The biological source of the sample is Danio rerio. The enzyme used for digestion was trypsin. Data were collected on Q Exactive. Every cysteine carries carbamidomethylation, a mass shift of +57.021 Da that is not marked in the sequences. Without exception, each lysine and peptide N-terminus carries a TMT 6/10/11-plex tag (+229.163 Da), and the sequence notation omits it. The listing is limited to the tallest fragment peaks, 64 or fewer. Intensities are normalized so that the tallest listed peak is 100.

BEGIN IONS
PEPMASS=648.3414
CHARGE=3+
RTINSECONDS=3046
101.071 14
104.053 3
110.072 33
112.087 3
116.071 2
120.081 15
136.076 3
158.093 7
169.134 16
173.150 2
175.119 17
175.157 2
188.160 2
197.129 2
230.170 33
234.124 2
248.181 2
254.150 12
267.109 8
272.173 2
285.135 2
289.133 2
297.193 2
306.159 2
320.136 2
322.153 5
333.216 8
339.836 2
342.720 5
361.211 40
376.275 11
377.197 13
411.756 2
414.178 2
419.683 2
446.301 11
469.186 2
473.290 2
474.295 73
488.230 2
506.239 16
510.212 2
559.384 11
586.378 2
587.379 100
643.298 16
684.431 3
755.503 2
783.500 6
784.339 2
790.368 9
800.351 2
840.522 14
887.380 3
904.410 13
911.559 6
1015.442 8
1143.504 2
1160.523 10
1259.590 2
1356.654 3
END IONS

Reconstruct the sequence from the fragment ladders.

Charge 3+ and m/z 648.3414 put the neutral mass of the precursor at 1942.002 Da.

Take water plus a proton (19.018) as the start and read the y series from the C-terminus:
y1 175.119: +156.101 = R
y2 306.159: +131.040 = M
y3 377.197: +71.038 = A
y4 506.239: +129.042 = E
y5 643.298: +137.059 = H
y6 790.368: +147.070 = F
y7 904.410: +114.042 = N
y ion 1160.523: +256.113 = maybe Q + Q
y ion 1259.590: +99.067 = V
y ion 1356.654: +97.064 = P
From the final y ion to the full peptide (MH+): 586.36 = an unassigned stretch

b series (read from the N-terminus; start 1.007, a proton):
b1 361.211: +360.204 = M with the terminal +229.16
b2 474.295: +113.084 = L/I
b3 587.379: +113.084 = L/I
b4 684.431: +97.052 = P
b5 783.500: +99.069 = V
b6 840.522: +57.022 = G
b7 911.559: +71.037 = A

From b 911.559, y 904.410 and the neutral mass: 128.05 = Q

Matched to MILPVGAQNFHEAMR, 1942.012 Da calc. Telling L from I takes more than these masses.

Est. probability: 99%
Annotation: 175.119 [y(1)], 306.159 [y(2)], 377.197 [y(3)], 506.239 [y(4)], 643.298 [y(5)], 322.153 [y(5)^2], 790.368 [y(6)], 904.410 [y(7)], 1160.523 [y(10)], 1259.590 [y(11)], 1356.654 [y(12)], 361.211 [b(1)], 474.295 [b(2)], 587.379 [b(3)], 684.431 [b(4)], 783.500 [b(5)], 840.522 [b(6)], 911.559 [b(7)], 158.093 [y(1)-17], 289.133 [y(2)-17], 488.230 [y(4)-18], 887.380 [y(7)-17], 1015.442 [y(8)-17], 1143.504 [y(10)-17], 333.216 [a(1)], 446.301 [a(2)], 559.384 [a(3)], 755.503 [a(5)], 169.134 [int(PV-28)], 197.129 [int(PV)], 254.150 [int(PVG)], 267.109 [int(HE)], 285.135 [int(FH)], 414.178 [int(FHE)], 469.186 [int(HEAM)], 101.071 [immonium Q], 104.053 [immonium M], 110.072 [immonium H], 112.087 [immonium R-17], 120.081 [immonium F], 230.170 [whole tag]